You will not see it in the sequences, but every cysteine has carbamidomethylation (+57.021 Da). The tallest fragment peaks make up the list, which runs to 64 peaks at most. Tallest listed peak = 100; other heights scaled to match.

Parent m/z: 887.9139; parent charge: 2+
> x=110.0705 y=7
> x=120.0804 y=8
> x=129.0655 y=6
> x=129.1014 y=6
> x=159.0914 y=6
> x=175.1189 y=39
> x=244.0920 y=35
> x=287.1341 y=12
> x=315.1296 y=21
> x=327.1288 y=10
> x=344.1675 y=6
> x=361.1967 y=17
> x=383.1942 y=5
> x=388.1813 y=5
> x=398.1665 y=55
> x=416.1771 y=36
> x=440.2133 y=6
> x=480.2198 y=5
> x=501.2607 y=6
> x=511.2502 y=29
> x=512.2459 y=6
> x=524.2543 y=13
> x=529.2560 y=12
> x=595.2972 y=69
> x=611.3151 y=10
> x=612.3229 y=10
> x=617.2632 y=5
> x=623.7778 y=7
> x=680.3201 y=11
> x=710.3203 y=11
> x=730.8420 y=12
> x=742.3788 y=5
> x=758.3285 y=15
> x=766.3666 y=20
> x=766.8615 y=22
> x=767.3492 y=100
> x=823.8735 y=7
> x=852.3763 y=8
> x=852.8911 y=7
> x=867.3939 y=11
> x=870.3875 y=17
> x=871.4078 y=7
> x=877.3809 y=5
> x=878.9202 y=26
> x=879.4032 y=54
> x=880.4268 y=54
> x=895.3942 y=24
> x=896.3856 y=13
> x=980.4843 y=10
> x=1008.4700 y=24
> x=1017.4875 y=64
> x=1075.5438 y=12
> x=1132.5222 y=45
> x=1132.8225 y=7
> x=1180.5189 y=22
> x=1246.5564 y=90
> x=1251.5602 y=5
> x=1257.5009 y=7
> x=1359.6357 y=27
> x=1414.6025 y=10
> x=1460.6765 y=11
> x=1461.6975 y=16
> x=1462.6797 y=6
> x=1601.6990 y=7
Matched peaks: y1+ (175.1189); y2+ (361.1967); y3+ (524.2543); y4+ (595.2972); y5+ (710.3203); y6+ (767.3492); y7+ (880.4268); y8+ (1017.4875); y9+ (1132.5222); y10+ (1246.5564); y10++ (623.7778); y11+ (1359.6357); y11++ (680.3201); y12+ (1460.6765); y12++ (730.8420); y13++ (766.3666); y14++ (823.8735); y15++ (852.3763); b2+ (129.0655); b3+ (244.0920); b4+ (315.1296); b5+ (416.1771); b6+ (529.2560); b8+ (758.3285); b9+ (895.3942); b10+ (1008.4700); b12+ (1180.5189); b13+ (1251.5602); b14+ (1414.6025); y2-NH3+ (344.1675); b5-H2O+ (398.1665); b6-H2O+ (511.2502); b9-H2O+ (877.3809); a4+ (287.1341); a5+ (388.1813); a6+ (501.2607); a9+ (867.3939); parent-H2O++ (878.9202); parent-NH3++ (879.4032); int. INDH (480.2198); imm H (110.0705); imm W (159.0914); y13++ isotope (766.8615)
What it could be: {"AGDATINDHLGDAYWR": "almost certain, 99%"}
Elemental formula: C77H111N23O26
Calculated monoisotopic mass: 1773.8071 Da
Error: +3.5 ppm
Observed mass: 1773.813 Da

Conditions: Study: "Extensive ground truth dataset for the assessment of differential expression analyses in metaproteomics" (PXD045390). Proteins were digested with trypsin. Instrument: Orbitrap Exploris 480, HCD.